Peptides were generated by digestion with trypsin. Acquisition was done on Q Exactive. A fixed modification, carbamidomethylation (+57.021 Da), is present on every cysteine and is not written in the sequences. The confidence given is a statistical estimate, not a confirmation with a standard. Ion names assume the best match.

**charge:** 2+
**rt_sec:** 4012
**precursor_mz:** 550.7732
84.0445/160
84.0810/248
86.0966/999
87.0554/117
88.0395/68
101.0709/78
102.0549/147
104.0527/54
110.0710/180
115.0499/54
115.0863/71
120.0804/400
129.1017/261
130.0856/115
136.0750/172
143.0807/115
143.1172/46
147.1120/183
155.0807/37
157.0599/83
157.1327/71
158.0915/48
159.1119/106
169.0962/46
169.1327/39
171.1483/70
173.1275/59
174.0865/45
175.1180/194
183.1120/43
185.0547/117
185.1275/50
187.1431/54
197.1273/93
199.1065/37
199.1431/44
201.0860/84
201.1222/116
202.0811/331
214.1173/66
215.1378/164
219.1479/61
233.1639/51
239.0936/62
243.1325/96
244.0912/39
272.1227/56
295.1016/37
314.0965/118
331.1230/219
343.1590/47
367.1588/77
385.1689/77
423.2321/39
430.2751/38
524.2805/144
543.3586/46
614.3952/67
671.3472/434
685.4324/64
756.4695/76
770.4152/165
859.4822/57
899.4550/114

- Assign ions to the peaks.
  y1 +R 175.1180, y3 +TF 423.2321, y4 +T 524.2805, y5 +F 671.3472, y6 +V 770.4152, y7 +E 899.4550, b2 +SN 202.0811, b3 +E 331.1230, y1-17 158.0915, b2-17 185.0547, b3-17 314.0965, a2 174.0865, internal NEV 343.1590, immonium E-18 84.0445, immonium N 87.0554, immonium E 102.0549, immonium F 120.0804

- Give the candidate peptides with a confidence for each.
  SNEVFTTFR (0.99)

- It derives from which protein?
  Taxilin gamma (txlng, A0A671UKP5), residues 316 to 324.